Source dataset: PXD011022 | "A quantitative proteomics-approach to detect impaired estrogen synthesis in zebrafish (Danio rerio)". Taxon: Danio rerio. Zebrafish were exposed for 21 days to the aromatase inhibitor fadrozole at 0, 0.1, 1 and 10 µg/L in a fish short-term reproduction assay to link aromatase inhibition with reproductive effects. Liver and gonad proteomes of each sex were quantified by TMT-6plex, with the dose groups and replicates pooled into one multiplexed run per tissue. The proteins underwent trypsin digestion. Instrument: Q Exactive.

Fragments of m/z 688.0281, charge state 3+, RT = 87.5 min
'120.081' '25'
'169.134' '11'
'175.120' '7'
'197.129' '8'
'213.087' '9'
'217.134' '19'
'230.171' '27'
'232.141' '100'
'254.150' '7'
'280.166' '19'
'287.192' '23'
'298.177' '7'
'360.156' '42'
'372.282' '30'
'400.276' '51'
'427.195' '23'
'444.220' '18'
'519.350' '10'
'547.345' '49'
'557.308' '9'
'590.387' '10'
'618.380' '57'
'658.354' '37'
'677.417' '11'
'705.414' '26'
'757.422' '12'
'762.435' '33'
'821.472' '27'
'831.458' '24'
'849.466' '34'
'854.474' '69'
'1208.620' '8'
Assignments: 175.120 is y1 +R; 232.141 is y2 +G; 444.220 is y4 +PD; 557.308 is y5 +L; 658.354 is y6 +T; 757.422 is y7 +V; 854.474 is y8 +P; 287.192 is b1 +[+229.1629]-G; 400.276 is b2 +I; 547.345 is b3 +F; 618.380 is b4 +A; 705.414 is b5 +S; 762.435 is b6 +G; 849.466 is b7 +S; 1208.620 is b10 +PFD; 427.195 is y4-NH3; 831.458 is b7-H2O; 372.282 is a2; 519.350 is a3; 590.387 is a4; 677.417 is a5; 821.472 is a7; 169.134 is PV-CO internal; 197.129 is PV internal; 213.087 is DP internal; 280.166 is PVT-H2O internal; 298.177 is PVT internal; 360.156 is PFD internal; 120.081 is imm F; 230.171 is tag ion
Hits:
- [+229.1629]-GIFASGSPFDPVTLPDGR | very high, 99%
Mass error: -5.3 ppm
Matched intensity: 97%
Cleavages seen: 14 of 17